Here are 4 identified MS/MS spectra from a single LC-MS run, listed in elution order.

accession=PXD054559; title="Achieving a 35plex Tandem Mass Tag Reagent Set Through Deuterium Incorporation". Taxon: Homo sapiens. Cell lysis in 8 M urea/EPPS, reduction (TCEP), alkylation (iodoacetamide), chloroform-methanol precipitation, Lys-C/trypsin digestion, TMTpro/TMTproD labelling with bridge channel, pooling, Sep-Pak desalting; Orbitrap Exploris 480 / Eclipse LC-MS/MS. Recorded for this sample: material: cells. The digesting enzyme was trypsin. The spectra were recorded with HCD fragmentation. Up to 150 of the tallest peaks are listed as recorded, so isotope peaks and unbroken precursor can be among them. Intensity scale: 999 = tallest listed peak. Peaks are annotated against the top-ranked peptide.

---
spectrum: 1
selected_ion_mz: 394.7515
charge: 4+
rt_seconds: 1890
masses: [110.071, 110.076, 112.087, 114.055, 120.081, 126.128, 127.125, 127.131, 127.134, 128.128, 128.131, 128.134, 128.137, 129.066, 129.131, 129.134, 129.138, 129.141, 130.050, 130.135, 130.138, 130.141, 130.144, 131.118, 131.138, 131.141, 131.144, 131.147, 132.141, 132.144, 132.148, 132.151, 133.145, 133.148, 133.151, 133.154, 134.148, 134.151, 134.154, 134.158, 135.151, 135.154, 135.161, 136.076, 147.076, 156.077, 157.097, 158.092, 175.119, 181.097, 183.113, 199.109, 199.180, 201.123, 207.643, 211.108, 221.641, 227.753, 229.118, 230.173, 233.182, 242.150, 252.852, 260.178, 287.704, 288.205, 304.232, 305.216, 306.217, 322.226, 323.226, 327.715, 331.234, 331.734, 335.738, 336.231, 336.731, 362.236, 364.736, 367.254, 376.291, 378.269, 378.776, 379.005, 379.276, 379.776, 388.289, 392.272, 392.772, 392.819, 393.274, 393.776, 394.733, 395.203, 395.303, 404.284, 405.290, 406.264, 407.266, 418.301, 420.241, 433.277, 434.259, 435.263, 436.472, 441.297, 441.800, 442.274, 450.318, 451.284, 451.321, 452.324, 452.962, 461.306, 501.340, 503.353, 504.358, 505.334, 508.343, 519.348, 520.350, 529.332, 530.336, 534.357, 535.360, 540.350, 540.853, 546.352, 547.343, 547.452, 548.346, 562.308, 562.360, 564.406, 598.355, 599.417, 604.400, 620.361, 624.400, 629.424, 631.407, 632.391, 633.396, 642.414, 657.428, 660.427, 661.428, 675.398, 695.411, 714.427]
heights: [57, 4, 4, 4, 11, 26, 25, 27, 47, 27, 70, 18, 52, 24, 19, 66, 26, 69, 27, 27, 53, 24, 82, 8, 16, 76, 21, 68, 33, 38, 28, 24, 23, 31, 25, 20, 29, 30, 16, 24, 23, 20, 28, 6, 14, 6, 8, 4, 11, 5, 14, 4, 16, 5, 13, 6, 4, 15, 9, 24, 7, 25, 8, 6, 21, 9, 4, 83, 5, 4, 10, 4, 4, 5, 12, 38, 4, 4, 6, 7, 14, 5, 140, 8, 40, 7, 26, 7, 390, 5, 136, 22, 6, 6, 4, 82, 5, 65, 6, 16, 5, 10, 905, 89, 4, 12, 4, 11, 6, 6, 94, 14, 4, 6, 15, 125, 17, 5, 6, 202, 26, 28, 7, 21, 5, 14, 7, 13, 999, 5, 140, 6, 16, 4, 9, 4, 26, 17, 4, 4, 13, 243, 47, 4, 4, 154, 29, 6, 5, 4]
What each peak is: [(112.09, "imm(R-NH3)"), (126.13, "reporter ion"), (127.13, "reporter ion"), (127.13, "reporter ion"), (127.13, "reporter ion"), (128.13, "reporter ion"), (128.13, "reporter ion"), (128.13, "reporter ion"), (128.14, "reporter ion"), (129.13, "reporter ion"), (129.13, "reporter ion"), (129.14, "reporter ion"), (129.14, "reporter ion"), (130.14, "reporter ion"), (130.14, "reporter ion"), (130.14, "reporter ion"), (130.14, "reporter ion"), (131.14, "reporter ion"), (131.14, "reporter ion"), (131.14, "reporter ion"), (131.15, "reporter ion"), (132.14, "reporter ion"), (132.14, "reporter ion"), (132.15, "reporter ion"), (132.15, "reporter ion"), (133.15, "reporter ion"), (133.15, "reporter ion"), (133.15, "reporter ion"), (133.15, "reporter ion"), (134.15, "reporter ion"), (134.15, "reporter ion"), (134.15, "reporter ion"), (134.16, "reporter ion"), (135.15, "reporter ion"), (135.15, "reporter ion"), (135.16, "reporter ion"), (287.70, "b2^2"), (288.21, "b2^2+i"), (305.22, "intact tag"), (306.22, "intact tag+i"), (327.72, "b3-NH3^2"), (336.23, "b3^2"), (336.73, "b3^2+i"), (392.77, "b4^2"), (393.27, "b4^2+i"), (393.78, "b4^2+2i"), (418.30, "b1"), (441.30, "b5^2"), (441.80, "b5^2+i"), (451.32, "y1"), (452.32, "y1+i"), (534.36, "y2-CH4SO"), (535.36, "y2-CH4SO+i"), (598.36, "y2"), (631.41, "y3-CH4SO"), (695.41, "y3")]
Suggested sequence: (tmtpro)-IRPLPPM(ox)K(tmtpro), probability 90%

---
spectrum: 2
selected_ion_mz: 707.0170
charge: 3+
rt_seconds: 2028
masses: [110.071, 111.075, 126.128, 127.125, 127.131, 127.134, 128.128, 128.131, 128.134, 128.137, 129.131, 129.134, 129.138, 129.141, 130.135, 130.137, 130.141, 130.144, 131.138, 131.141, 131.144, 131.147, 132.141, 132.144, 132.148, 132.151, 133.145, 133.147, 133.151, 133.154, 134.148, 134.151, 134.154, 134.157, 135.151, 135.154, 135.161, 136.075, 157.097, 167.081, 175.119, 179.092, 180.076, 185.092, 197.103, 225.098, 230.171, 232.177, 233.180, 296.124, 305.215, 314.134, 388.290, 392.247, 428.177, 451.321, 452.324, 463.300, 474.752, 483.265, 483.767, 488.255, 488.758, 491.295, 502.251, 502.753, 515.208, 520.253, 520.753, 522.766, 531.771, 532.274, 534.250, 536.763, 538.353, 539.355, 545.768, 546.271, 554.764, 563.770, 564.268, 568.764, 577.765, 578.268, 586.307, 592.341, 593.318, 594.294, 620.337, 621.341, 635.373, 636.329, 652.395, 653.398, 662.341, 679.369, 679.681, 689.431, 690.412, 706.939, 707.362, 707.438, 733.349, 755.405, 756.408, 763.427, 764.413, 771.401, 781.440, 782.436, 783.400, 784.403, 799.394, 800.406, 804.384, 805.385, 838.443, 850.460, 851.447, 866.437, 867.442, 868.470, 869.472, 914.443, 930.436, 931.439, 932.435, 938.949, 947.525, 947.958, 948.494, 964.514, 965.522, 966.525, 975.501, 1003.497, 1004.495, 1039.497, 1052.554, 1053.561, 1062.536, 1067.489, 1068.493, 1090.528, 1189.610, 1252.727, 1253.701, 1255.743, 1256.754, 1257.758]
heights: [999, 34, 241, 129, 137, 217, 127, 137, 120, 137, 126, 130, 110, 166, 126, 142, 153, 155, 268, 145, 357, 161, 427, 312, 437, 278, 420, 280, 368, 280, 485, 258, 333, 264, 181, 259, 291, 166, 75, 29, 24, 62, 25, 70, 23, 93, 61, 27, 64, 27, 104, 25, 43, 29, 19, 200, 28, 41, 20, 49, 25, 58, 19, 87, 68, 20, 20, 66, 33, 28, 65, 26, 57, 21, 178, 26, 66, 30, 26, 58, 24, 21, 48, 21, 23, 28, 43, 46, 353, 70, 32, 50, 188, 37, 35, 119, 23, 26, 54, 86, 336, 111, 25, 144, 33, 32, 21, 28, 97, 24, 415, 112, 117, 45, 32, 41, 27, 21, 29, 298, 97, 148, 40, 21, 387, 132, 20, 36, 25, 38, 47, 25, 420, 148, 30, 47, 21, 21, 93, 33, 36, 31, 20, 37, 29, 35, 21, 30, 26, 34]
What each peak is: [(110.07, "imm(H)"), (111.08, "imm(H)+i"), (126.13, "reporter ion"), (127.13, "reporter ion"), (127.13, "reporter ion"), (127.13, "reporter ion"), (128.13, "reporter ion"), (128.13, "reporter ion"), (128.13, "reporter ion"), (128.14, "reporter ion"), (129.13, "reporter ion"), (129.13, "reporter ion"), (129.14, "reporter ion"), (129.14, "reporter ion"), (130.14, "reporter ion"), (130.14, "reporter ion"), (130.14, "reporter ion"), (130.14, "reporter ion"), (131.14, "reporter ion"), (131.14, "reporter ion"), (131.14, "reporter ion"), (131.15, "reporter ion"), (132.14, "reporter ion"), (132.14, "reporter ion"), (132.15, "reporter ion"), (132.15, "reporter ion"), (133.15, "reporter ion"), (133.15, "reporter ion"), (133.15, "reporter ion"), (133.15, "reporter ion"), (134.15, "reporter ion"), (134.15, "reporter ion"), (134.15, "reporter ion"), (134.16, "reporter ion"), (135.15, "reporter ion"), (135.15, "reporter ion"), (135.16, "reporter ion"), (136.08, "imm(Y)"), (157.10, "int. SP-CO"), (167.08, "int. SP-H2O"), (185.09, "int. SP"), (197.10, "int. HS-CO"), (225.10, "int. HS"), (296.12, "int. PSE-H2O"), (305.22, "intact tag"), (314.13, "int. PSE"), (428.18, "int. PSEN"), (451.32, "y1"), (452.32, "y1+i"), (463.30, "a1"), (474.75, "y6-NH3^2"), (483.27, "y6^2"), (483.77, "y6^2+i"), (491.30, "b1"), (515.21, "int. PSENS"), (534.25, "b5^2"), (538.35, "y2"), (539.36, "y2+i"), (568.76, "b6-H2O^2"), (577.77, "b6^2"), (578.27, "b6^2+i"), (586.31, "y8-H2O^2"), (592.34, "a2"), (620.34, "b2"), (621.34, "b2+i"), (635.37, "y3-NH3"), (652.40, "y3"), (653.40, "y3+i"), (755.41, "a3"), (756.41, "a3+i"), (763.43, "y4-H2O"), (764.41, "y4-NH3"), (781.44, "y4"), (783.40, "b3"), (784.40, "b3+i"), (850.46, "y5-H2O"), (851.45, "y5-NH3"), (866.44, "b4-CH4SO"), (867.44, "b4-CH4SO+i"), (868.47, "y5"), (869.47, "y5+i"), (930.44, "b4"), (931.44, "b4+i"), (932.44, "b4+2i"), (948.49, "y6-NH3"), (965.52, "y6"), (966.53, "y6+i"), (1003.50, "b5-CH4SO"), (1004.50, "b5-CH4SO+i"), (1039.50, "a5"), (1052.55, "y7"), (1053.56, "y7+i"), (1067.49, "b5"), (1068.49, "b5+i"), (1090.53, "b6-CH4SO"), (1189.61, "y8")]
Suggested sequence: (tmtpro)-WEYM(ox)HSPSENSK(tmtpro), probability 99%

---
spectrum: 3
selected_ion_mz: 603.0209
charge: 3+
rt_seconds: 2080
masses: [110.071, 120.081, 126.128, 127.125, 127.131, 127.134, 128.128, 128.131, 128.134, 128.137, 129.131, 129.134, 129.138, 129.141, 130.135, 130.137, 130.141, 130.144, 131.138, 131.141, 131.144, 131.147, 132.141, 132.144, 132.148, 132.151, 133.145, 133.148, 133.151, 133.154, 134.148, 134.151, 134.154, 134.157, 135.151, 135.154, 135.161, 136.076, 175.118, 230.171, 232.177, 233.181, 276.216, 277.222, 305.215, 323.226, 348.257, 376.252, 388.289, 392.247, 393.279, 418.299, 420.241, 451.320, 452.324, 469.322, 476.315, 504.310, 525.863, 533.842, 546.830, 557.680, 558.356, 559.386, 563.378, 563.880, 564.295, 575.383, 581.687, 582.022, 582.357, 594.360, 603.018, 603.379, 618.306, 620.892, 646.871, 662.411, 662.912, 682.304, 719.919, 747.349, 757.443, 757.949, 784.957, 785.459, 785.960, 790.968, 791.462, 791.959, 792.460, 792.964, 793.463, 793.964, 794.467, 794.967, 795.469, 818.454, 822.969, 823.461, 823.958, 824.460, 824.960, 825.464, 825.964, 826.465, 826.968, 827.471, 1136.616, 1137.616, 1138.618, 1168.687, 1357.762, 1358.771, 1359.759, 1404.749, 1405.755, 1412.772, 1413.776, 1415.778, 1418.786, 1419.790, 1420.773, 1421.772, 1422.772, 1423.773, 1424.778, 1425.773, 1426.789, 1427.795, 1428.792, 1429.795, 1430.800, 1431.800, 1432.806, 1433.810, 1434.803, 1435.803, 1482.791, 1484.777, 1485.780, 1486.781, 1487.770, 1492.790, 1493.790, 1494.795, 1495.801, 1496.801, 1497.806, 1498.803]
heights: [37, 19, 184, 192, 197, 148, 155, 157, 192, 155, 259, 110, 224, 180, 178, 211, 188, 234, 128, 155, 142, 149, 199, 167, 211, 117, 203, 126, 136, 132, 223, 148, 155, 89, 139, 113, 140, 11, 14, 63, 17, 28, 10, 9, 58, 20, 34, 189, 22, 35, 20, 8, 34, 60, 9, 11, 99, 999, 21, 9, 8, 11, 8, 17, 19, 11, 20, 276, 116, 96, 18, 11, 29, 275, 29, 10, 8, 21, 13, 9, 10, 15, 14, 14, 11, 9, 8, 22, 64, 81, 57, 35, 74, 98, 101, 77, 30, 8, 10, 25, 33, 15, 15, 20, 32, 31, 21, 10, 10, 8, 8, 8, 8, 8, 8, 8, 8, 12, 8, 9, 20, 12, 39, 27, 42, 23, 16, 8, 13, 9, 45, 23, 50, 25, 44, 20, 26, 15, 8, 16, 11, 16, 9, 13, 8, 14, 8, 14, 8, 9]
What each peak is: [(126.13, "reporter ion"), (127.13, "reporter ion"), (127.13, "reporter ion"), (127.13, "reporter ion"), (128.13, "reporter ion"), (128.13, "reporter ion"), (128.13, "reporter ion"), (128.14, "reporter ion"), (129.13, "reporter ion"), (129.13, "reporter ion"), (129.14, "reporter ion"), (129.14, "reporter ion"), (130.14, "reporter ion"), (130.14, "reporter ion"), (130.14, "reporter ion"), (130.14, "reporter ion"), (131.14, "reporter ion"), (131.14, "reporter ion"), (131.14, "reporter ion"), (131.15, "reporter ion"), (132.14, "reporter ion"), (132.14, "reporter ion"), (132.15, "reporter ion"), (132.15, "reporter ion"), (133.15, "reporter ion"), (133.15, "reporter ion"), (133.15, "reporter ion"), (133.15, "reporter ion"), (134.15, "reporter ion"), (134.15, "reporter ion"), (134.15, "reporter ion"), (134.16, "reporter ion"), (135.15, "reporter ion"), (135.15, "reporter ion"), (135.16, "reporter ion"), (305.22, "intact tag"), (392.25, "a1"), (420.24, "b1"), (451.32, "y1"), (452.32, "y1+i"), (563.38, "y4^2"), (563.88, "y4^2+i"), (581.69, "precursor-CH4SO^3"), (582.02, "precursor-CH4SO^3+i"), (582.36, "precursor-CH4SO^3+2i"), (603.02, "precursor^3"), (618.31, "b3-CH4SO"), (620.89, "y5^2"), (682.30, "b3"), (747.35, "b4-CH4SO")]
Suggested sequence: (tmtpro)-DM(ox)DELK(tmtpro)K(tmtpro), probability 90%

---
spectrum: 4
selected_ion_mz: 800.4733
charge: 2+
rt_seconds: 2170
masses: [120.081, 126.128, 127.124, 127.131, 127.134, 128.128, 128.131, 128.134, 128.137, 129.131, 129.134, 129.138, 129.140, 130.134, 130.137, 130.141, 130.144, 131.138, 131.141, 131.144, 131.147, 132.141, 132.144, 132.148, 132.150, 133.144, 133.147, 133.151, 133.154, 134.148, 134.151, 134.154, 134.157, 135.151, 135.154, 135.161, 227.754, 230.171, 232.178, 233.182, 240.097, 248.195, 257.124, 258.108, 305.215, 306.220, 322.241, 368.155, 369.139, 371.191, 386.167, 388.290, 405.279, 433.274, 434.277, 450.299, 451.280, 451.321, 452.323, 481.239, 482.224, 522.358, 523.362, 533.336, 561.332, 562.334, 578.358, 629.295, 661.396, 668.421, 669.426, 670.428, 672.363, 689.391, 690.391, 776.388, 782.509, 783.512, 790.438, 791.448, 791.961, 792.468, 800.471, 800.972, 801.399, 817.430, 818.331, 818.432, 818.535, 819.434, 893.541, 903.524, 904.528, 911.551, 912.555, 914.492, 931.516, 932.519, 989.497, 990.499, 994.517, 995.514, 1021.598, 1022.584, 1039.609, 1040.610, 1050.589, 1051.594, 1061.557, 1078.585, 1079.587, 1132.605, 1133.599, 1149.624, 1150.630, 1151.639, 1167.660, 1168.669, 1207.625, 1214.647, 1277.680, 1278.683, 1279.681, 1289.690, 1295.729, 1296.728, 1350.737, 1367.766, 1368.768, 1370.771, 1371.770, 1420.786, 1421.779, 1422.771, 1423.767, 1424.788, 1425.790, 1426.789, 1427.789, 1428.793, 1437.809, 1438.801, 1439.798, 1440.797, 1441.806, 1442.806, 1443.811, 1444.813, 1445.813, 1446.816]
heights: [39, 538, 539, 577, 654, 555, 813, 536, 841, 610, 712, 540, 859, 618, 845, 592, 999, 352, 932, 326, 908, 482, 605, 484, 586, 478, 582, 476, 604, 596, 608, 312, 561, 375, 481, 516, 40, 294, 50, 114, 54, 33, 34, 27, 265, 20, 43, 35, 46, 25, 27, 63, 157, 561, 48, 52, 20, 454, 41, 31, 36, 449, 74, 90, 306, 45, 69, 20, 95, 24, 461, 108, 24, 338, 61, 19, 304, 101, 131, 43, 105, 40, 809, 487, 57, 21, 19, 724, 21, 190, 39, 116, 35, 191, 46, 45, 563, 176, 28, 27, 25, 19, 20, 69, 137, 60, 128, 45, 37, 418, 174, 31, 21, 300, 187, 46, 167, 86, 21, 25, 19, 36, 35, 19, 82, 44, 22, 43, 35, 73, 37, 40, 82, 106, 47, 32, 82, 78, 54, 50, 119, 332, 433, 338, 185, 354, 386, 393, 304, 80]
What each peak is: [(120.08, "imm(F)"), (126.13, "reporter ion"), (127.12, "reporter ion"), (127.13, "reporter ion"), (127.13, "reporter ion"), (128.13, "reporter ion"), (128.13, "reporter ion"), (128.13, "reporter ion"), (128.14, "reporter ion"), (129.13, "reporter ion"), (129.13, "reporter ion"), (129.14, "reporter ion"), (129.14, "reporter ion"), (130.13, "reporter ion"), (130.14, "reporter ion"), (130.14, "reporter ion"), (130.14, "reporter ion"), (131.14, "reporter ion"), (131.14, "reporter ion"), (131.14, "reporter ion"), (131.15, "reporter ion"), (132.14, "reporter ion"), (132.14, "reporter ion"), (132.15, "reporter ion"), (132.15, "reporter ion"), (133.14, "reporter ion"), (133.15, "reporter ion"), (133.15, "reporter ion"), (133.15, "reporter ion"), (134.15, "reporter ion"), (134.15, "reporter ion"), (134.15, "reporter ion"), (134.16, "reporter ion"), (135.15, "reporter ion"), (135.15, "reporter ion"), (135.16, "reporter ion"), (240.10, "int. QE-H2O"), (257.12, "int. QQ"), (258.11, "int. QE"), (305.22, "intact tag"), (306.22, "intact tag+i"), (368.16, "int. QQE-H2O"), (371.19, "int. QEL"), (386.17, "int. QQE"), (405.28, "a1"), (433.27, "b1"), (434.28, "b1+i"), (451.32, "y1"), (452.32, "y1+i"), (522.36, "y2"), (523.36, "y2+i"), (533.34, "a2"), (561.33, "b2"), (562.33, "b2+i"), (661.40, "a3"), (669.43, "y3"), (670.43, "y3+i"), (672.36, "b3-NH3"), (689.39, "b3"), (690.39, "b3+i"), (782.51, "y4"), (783.51, "y4+i"), (790.44, "a4"), (791.45, "a4+i"), (791.96, "precursor-NH3^2"), (792.47, "precursor-NH3^2+i"), (800.47, "precursor^2"), (800.97, "precursor^2+i"), (818.43, "b4"), (819.43, "b4+i"), (893.54, "y5-H2O"), (903.52, "a5"), (904.53, "a5+i"), (911.55, "y5"), (912.56, "y5+i"), (914.49, "b5-NH3"), (931.52, "b5"), (932.52, "b5+i"), (1021.60, "y6-H2O"), (1022.58, "y6-NH3"), (1039.61, "y6"), (1040.61, "y6+i"), (1050.59, "a6"), (1051.59, "a6+i"), (1061.56, "b6-NH3"), (1078.59, "b6"), (1079.59, "b6+i"), (1132.61, "b7-NH3"), (1133.60, "b7-NH3+i"), (1149.62, "b7"), (1150.63, "b7+i"), (1151.64, "b7+2i"), (1167.66, "y7"), (1168.67, "y7+i")]
Suggested sequence: (tmtpro)-QQQELFAK(tmtpro), probability 99%